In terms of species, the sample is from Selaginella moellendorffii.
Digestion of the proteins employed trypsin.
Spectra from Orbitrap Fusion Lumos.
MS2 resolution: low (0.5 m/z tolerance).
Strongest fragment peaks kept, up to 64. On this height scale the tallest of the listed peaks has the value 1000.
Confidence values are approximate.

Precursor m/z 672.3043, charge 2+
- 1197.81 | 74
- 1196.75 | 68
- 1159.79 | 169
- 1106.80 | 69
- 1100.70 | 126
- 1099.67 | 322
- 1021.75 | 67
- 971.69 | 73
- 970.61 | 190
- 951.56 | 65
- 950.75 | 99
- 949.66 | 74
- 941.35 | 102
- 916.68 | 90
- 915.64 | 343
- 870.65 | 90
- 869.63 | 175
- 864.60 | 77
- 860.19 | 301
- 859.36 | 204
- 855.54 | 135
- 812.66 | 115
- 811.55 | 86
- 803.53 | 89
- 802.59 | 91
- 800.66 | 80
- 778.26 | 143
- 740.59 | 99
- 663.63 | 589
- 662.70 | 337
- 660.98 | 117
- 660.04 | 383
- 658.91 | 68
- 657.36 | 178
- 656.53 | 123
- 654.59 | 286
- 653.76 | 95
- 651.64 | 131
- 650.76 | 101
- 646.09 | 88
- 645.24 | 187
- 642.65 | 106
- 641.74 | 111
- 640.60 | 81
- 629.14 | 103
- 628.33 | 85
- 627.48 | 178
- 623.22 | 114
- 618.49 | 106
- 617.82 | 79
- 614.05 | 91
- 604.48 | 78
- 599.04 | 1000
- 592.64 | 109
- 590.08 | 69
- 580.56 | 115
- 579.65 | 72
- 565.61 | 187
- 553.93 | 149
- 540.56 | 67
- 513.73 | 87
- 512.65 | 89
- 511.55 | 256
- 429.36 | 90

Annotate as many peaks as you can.
540.56: y4
590.08: y10-H2O^2
599.04: y10^2
604.48: b5
627.48: y5
628.33: y5 M+1
663.63: prec-H2O^2
740.59: y6
855.54: y7
949.66: b8-H2O
970.61: y8
971.69: y8 M+1
1099.67: y9
1100.70: y9 M+1
1196.75: y10
1197.81: b10

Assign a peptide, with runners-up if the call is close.
FPEDDLSYTEK (secure, 99%)

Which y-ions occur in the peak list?
y4, y5, y6, y7, y8, y9 and y10.

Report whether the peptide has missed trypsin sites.
No missed sites.